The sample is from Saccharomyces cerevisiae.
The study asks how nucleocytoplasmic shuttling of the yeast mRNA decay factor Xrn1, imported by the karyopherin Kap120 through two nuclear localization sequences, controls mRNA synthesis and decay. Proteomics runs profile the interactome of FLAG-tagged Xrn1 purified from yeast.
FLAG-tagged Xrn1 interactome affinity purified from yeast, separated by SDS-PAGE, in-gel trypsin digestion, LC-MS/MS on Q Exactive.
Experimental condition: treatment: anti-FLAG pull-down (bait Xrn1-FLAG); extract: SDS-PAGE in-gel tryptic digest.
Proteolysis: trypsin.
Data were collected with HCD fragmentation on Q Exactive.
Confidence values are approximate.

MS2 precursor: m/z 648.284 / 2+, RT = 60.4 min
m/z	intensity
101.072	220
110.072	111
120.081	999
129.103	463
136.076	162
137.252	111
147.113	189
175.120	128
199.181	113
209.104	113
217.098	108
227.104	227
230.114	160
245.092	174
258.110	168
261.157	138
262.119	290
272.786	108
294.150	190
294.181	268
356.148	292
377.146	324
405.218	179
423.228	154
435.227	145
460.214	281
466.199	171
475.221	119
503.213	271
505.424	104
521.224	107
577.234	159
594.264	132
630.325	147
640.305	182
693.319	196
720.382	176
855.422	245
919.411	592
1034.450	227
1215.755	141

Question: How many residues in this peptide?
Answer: Residue count: 11.

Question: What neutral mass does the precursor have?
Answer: 1294.553 Da, which is the difference m/z − 1.00728 multiplied by 2.

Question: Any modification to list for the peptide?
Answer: Yes, namely oxidation on M10.

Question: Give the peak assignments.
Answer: Imm-F at 120.081; y8 at 919.411; y1-H2O at 129.103; b3 at 377.146; b2 at 262.119; y8++ at 460.214; y8-CH4SO at 855.422; y9 at 1034.450; int(PE) at 227.104; Imm-Q at 101.072; y6 at 693.319; y2 at 294.150; y1 at 147.113; b2-NH3 at 245.092; y4 at 466.199; y5-NH3 at 577.234; y5 at 594.264

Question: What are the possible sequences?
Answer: FNDPEVQGDM[+15.9949]K, probability 99%

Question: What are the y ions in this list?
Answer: y1, y2, y4, y5, y6, y8 and y9.